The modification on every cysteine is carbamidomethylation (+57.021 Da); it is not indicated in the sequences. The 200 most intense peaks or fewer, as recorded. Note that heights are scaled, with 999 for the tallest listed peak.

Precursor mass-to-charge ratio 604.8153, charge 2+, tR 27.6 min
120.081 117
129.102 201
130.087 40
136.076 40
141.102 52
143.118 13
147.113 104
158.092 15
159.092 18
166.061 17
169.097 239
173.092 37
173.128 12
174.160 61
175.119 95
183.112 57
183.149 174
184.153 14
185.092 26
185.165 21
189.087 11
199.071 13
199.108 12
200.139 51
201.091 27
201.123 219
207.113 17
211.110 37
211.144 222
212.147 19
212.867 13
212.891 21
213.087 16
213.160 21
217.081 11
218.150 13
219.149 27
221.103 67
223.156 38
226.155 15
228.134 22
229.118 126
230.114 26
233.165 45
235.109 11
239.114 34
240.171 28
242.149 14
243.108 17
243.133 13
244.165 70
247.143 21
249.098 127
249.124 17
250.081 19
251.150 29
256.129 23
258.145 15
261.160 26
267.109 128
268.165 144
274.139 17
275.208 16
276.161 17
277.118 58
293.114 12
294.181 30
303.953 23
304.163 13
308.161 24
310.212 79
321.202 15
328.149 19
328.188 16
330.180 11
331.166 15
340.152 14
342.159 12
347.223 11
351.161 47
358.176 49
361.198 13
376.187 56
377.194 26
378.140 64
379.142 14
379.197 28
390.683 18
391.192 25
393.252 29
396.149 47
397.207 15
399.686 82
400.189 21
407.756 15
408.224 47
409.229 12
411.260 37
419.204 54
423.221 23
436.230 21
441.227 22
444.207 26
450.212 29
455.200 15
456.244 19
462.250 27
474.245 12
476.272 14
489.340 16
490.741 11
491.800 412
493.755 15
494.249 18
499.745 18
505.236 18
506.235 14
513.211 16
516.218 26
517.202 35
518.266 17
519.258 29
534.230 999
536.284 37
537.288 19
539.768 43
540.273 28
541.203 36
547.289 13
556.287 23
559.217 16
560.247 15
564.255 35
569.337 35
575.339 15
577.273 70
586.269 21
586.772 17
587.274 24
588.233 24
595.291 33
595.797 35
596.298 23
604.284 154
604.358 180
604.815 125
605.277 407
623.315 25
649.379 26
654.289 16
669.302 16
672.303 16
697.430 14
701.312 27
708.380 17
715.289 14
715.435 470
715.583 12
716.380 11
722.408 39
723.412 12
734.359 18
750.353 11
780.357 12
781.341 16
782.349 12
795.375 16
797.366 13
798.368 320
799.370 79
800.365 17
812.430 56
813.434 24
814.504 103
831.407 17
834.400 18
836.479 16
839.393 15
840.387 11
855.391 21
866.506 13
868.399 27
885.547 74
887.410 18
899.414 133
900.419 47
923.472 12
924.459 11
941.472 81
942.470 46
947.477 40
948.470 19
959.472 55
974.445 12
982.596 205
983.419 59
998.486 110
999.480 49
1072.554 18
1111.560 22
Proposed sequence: PLVTPHTQCR
Confidence in the match: almost certain, 99%
Lower-ranked matches: -
Formula: C51H85N17O15S | Calculated mass: 1207.6132 Da | Explained intensity: 19% | Taxon: Homo sapiens | Measured neutral mass: 1207.616 Da | Specificity: one end was not made by the enzyme
Peak annotations: y1-NH3 158.09, y1 175.12, a2 183.15, a2 13C 184.15, b2 211.14, b2 13C 212.15, b3 310.21, y5-H2O++ 342.16, y5++ 351.16, y6-H2O++ 390.68, b4-H2O 393.25, y6++ 399.69, y6++ 13C 400.19, b4 411.26, y7++ 450.21, y8-H2O++ 490.74, y8++ 499.75, y9++ 556.29, y4 564.26, prec++ 604.82, y5 701.31, y6-H2O 780.36, y6-NH3 781.34, y6-NH3 13C 782.35, y6 798.37, y6 13C 799.37, y7 899.41, y7 13C 900.42, y8 998.49, y9 1111.56

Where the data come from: The analysed material came from Homo sapiens. Digestion of the proteins employed trypsin. Instrument used: Q Exactive HF. Fragmentation used: HCD.